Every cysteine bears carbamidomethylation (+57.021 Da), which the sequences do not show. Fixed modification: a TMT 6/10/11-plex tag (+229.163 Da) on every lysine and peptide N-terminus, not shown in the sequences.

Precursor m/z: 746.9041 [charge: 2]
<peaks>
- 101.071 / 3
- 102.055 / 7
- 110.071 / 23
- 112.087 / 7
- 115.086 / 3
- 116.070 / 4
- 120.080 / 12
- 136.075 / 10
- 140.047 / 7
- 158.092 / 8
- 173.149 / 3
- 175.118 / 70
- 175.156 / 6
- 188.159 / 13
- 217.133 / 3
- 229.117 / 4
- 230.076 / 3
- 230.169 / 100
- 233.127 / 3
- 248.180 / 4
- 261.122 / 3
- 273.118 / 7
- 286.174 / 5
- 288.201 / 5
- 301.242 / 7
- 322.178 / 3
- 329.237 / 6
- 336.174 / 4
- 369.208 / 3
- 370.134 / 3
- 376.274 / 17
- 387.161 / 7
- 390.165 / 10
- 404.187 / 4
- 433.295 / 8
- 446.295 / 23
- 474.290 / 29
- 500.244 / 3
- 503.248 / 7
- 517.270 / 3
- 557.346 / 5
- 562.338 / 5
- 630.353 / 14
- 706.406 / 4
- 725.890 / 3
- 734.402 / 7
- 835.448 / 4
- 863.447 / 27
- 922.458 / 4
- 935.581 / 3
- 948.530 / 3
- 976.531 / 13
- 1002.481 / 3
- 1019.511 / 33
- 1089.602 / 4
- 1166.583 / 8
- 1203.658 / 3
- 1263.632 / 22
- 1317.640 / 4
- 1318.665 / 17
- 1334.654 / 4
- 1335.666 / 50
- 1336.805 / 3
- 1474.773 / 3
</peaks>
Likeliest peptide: PFPYELINDR, probability 99%
Chemical formula: C67[13C]4H106N15[15N]O19 | Error: +0.8 ppm | Matched intensity: 63% | Cleavages seen: 9 of 9 | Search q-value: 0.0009 | Protein: VWFA domain-containing protein (NEMVEDRAFT_v1g209854, A7SBT5) | Location: 47-56 | Residues whose order the peaks leave open: none
Peak assignments:
<peaks>
- 101.071 / 3 <n/a>
- 102.055 / 7 <imm E>
- 110.071 / 23 <n/a>
- 112.087 / 7 <imm R-NH3>
- 115.086 / 3 <n/a>
- 116.070 / 4 <n/a>
- 120.080 / 12 <imm F>
- 136.075 / 10 <imm Y>
- 140.047 / 7 <n/a>
- 158.092 / 8 <y1-NH3>
- 173.149 / 3 <n/a>
- 175.118 / 70 <y1>
- 175.156 / 6 <n/a>
- 188.159 / 13 <n/a>
- 217.133 / 3 <n/a>
- 229.117 / 4 <n/a>
- 230.076 / 3 <int ND>
- 230.169 / 100 <cleaved tag>
- 233.127 / 3 <int PY-CO>
- 248.180 / 4 <n/a>
- 261.122 / 3 <int PY>
- 273.118 / 7 <y2-NH3>
- 286.174 / 5 <n/a>
- 288.201 / 5 <n/a>
- 301.242 / 7 <n/a>
- 322.178 / 3 <n/a>
- 329.237 / 6 <n/a>
- 336.174 / 4 <n/a>
- 369.208 / 3 <n/a>
- 370.134 / 3 <n/a>
- 376.274 / 17 <n/a>
- 387.161 / 7 <y3-NH3>
- 390.165 / 10 <int PYE>
- 404.187 / 4 <y3>
- 433.295 / 8 <n/a>
- 446.295 / 23 <a2>
- 474.290 / 29 <b2>
- 500.244 / 3 <y4-NH3>
- 503.248 / 7 <int PYEL>
- 517.270 / 3 <y4>
- 557.346 / 5 <n/a>
- 562.338 / 5 <n/a>
- 630.353 / 14 <y5>
- 706.406 / 4 <a4>
- 725.890 / 3 <n/a>
- 734.402 / 7 <b4>
- 835.448 / 4 <a5>
- 863.447 / 27 <b5>
- 922.458 / 4 <y7>
- 935.581 / 3 <n/a>
- 948.530 / 3 <a6>
- 976.531 / 13 <b6>
- 1002.481 / 3 <y8-NH3>
- 1019.511 / 33 <y8>
- 1089.602 / 4 <n/a>
- 1166.583 / 8 <y9>
- 1203.658 / 3 <b8>
- 1263.632 / 22 <n/a>
- 1317.640 / 4 <n/a>
- 1318.665 / 17 <n/a>
- 1334.654 / 4 <n/a>
- 1335.666 / 50 <n/a>
- 1336.805 / 3 <n/a>
- 1474.773 / 3 <n/a>
</peaks>

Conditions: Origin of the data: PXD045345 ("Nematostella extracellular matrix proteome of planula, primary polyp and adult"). Species: Nematostella vectensis. Mesoglea decellularized with N-lauryl-sarcosinate and water washes; proteins solubilized in 1 M DTT at 90 °C, TCA precipitated, SP3 trypsin digestion, TMT10plex labelling pooled as TMT9plex, offline high pH RP fractionation, LC-MS/MS on Q Exactive. The sample: material: decellularized mesoglea (extracellular matrix). Digestion of the proteins employed trypsin. MS used: Q Exactive.